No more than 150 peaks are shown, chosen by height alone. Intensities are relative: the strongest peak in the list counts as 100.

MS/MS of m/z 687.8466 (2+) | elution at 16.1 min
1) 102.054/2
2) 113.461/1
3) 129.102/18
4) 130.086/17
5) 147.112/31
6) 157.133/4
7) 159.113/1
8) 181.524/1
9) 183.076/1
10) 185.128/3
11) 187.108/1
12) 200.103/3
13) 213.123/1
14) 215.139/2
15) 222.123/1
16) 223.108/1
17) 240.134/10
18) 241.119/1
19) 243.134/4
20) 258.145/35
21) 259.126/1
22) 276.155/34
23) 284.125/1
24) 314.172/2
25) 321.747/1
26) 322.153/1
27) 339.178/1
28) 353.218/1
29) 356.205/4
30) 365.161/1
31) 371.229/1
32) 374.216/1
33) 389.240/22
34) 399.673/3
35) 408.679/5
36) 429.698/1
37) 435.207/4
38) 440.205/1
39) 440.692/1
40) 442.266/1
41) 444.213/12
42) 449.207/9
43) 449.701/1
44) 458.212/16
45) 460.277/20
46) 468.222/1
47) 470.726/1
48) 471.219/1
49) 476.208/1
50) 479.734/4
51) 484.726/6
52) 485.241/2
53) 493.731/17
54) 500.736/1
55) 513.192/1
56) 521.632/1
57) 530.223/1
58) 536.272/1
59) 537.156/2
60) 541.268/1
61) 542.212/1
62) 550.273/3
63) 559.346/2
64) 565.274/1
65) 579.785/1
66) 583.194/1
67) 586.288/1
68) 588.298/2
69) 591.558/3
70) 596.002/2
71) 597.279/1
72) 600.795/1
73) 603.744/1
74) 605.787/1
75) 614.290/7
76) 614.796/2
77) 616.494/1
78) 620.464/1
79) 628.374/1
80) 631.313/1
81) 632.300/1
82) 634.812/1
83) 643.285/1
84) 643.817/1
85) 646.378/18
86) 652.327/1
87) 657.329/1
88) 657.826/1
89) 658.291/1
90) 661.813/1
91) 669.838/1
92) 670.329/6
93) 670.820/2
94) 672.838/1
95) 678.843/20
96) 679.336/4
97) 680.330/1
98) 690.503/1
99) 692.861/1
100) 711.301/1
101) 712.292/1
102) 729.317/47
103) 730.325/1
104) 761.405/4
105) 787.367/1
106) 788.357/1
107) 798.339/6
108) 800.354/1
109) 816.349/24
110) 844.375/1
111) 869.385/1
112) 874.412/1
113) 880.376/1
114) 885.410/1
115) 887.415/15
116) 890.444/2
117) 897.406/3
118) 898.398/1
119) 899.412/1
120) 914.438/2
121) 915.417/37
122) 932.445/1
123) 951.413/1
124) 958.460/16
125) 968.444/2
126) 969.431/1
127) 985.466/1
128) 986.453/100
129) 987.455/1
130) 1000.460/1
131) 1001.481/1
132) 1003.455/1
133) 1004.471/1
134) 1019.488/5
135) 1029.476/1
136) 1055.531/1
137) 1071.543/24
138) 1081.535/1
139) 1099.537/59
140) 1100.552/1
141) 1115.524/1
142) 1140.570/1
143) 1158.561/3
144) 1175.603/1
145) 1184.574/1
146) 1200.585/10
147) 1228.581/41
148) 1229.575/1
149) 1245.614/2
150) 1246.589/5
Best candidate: AQREEDSVALEK, 0.99
PTMs: none | Monoisotopic mass: 1373.6787 Da | Precursor error: -0.0 ppm | Intensity explained: 85% | Species: Pisum sativum | Neutral mass: 1373.679 Da | Residues the ladder does not order: none
Annotation: 102.054: Imm-E, 129.102: y1-H2O, 130.086: y1-NH3, 147.112: y1, 157.133: int AL-CO, 159.113: int SV-CO, 183.076: b2-NH3, 185.128: int AL, 187.108: int SV, 200.103: b2, 215.139: int LE-CO, 243.134: int LE, 258.145: y2-H2O, 259.126: y2-NH3, 276.155: y2, 314.172: int ALE, 339.178: b3-NH3, 356.205: b3, 365.161: b6(2+), 371.229: y3-H2O, 389.240: y3, 399.673: b7-H2O(2+), 408.679: b7(2+), 442.266: y4-H2O, 449.207: b8-H2O(2+), 449.701: b8-NH3(2+), 458.212: b8(2+), 460.277: y4, 468.222: b4-NH3, 484.726: b9-H2O(2+), 493.731: b9(2+), 530.223: int REED, 541.268: b10-H2O(2+), 550.273: b10(2+), 559.346: y5, 579.785: y10-NH3(2+), 588.298: y10(2+), 605.787: b11-H2O(2+), 614.290: b5, 643.817: y11-NH3(2+), 646.378: y6, 652.327: y11(2+), 678.843: prec-H2O(2+), 679.336: prec-NH3(2+), 711.301: b6-H2O, 712.292: b6-NH3, 729.317: b6, 730.325: b6+i, 761.405: y7, 788.357: a7, 798.339: b7-H2O, 816.349: b7, 890.444: y8, 897.406: b8-H2O, 898.398: b8-NH3, 915.417: b8, 958.460: a9, 968.444: b9-H2O, 969.431: b9-NH3, 986.453: b9, 987.455: b9+i, 1001.481: y9-H2O, 1019.488: y9, 1071.543: a10, 1081.535: b10-H2O, 1099.537: b10, 1158.561: y10-NH3, 1200.585: a11, 1228.581: b11, 1229.575: b11+i

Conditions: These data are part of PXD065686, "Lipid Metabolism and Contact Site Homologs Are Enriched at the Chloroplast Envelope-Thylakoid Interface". Sample organism: Lathyrus oleraceus. The sample: material: chloroplast membrane fraction; extract: sucrose gradient membrane fraction, in-gel tryptic digest. Protease for the digest: trypsin. Run on Orbitrap Eclipse.